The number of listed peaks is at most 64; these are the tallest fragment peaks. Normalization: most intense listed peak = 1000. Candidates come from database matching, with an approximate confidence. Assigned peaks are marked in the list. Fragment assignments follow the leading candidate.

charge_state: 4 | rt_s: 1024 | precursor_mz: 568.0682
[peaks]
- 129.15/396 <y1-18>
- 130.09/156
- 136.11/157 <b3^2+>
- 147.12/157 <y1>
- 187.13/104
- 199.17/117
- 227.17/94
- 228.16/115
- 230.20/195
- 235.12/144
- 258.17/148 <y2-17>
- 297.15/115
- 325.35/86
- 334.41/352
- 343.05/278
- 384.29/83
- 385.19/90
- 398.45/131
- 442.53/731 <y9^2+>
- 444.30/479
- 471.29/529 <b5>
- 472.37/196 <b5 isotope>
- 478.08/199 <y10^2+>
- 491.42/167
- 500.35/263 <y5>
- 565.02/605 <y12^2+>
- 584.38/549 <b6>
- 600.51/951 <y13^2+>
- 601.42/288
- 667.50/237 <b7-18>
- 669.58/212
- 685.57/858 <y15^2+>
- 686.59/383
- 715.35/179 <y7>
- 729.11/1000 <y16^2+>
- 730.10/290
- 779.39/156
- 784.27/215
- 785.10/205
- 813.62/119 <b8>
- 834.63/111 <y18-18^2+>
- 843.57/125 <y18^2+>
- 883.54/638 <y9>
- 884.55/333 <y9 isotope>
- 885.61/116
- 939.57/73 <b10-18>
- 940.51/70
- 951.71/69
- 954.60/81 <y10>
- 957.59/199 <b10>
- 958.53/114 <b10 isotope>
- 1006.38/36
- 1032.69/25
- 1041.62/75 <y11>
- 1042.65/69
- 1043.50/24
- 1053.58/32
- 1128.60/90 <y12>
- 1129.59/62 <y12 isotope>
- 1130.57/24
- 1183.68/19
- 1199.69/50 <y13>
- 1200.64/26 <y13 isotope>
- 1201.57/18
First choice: KAASLLTQSGLASSAPAKSPGAQK - 99%
Modified residues: none
Calculated monoisotopic mass: 2268.2438 Da

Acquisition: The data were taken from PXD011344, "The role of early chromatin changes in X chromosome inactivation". This one is from Mus musculus. Sample details: strain: TX1072 female embryonic stem cell line or derived clone; material: embryonic stem cell nuclear extract; extract: anti-FLAG immunoprecipitation, on-bead digest. The proteins had been digested by trypsin. Fragmentation was carried out by HCD, with Orbitrap Fusion as the instrument. MS2 resolution: low (0.5 m/z tolerance).